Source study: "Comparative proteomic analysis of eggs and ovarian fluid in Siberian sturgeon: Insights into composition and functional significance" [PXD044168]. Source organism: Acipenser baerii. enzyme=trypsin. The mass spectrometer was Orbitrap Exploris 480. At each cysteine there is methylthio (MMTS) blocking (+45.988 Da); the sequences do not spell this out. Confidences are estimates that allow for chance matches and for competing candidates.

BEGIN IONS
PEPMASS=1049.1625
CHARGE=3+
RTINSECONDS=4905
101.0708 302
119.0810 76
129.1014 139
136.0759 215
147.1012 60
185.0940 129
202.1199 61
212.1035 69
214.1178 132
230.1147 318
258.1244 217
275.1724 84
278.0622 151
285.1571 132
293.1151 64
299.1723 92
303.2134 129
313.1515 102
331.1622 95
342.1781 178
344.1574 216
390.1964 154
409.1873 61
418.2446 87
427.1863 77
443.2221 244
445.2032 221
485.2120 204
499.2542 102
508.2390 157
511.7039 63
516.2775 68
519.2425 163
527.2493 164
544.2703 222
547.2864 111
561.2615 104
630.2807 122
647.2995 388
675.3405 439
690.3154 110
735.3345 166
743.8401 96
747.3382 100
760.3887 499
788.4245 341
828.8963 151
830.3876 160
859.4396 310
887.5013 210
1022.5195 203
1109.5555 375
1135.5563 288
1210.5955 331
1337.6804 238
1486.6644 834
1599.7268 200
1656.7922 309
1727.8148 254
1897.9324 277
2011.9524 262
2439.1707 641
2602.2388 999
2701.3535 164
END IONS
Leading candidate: TTQNVYGLQENGIAGICEASYVIQEDRK (confidence 0.90)
Modified residues: only the fixed ones | Mass error: -6.3 ppm | Share of listed intensity explained: 67% | Bonds covered: 17 of 27 | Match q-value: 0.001 | Protein: Vitellogenin (E1AW13) | Location: 131-158 | Observed mass: 3144.466 Da | Stretches of unproven order: T1-Q3, G7-E10, G12-I13, E18-Y21, R27-K28
Labelled peaks: 303.2134 (y2+); 418.2446 (y3+); 547.2864 (y4+); 675.3405 (y5+); 788.4245 (y6+); 887.5013 (y7+); 1337.6804 (y11+); 1486.6644 (y12+); 743.8401 (y12++); 1599.7268 (y13+); 1656.7922 (y14+); 828.8963 (y14++); 1727.8148 (y15+); 1897.9324 (y17+); 2011.9524 (y18+); 2439.1707 (y22+); 2602.2388 (y23+); 331.1622 (b3+); 445.2032 (b4+); 544.2703 (b5+); 129.1014 (y1-H2O+); 735.3345 (y12-NH3++); 185.0940 (b2-H2O+); 313.1515 (b3-H2O+); 427.1863 (b4-H2O+); 527.2493 (b5-NH3+); 690.3154 (b6-NH3+); 747.3382 (b7-NH3+); 859.4396 (b8-H2O+); 516.2775 (a5+); 202.1199 (internal-TQ-CO); 212.1035 (internal-TQ-H2O); 214.1178 (internal-NV); 230.1147 (internal-TQ); 285.1571 (internal-NGI); 299.1723 (internal-GLQ); 342.1781 (internal-QNV); 344.1574 (internal-TQN); 101.0708 (Imm-Q); 136.0759 (Imm-Y)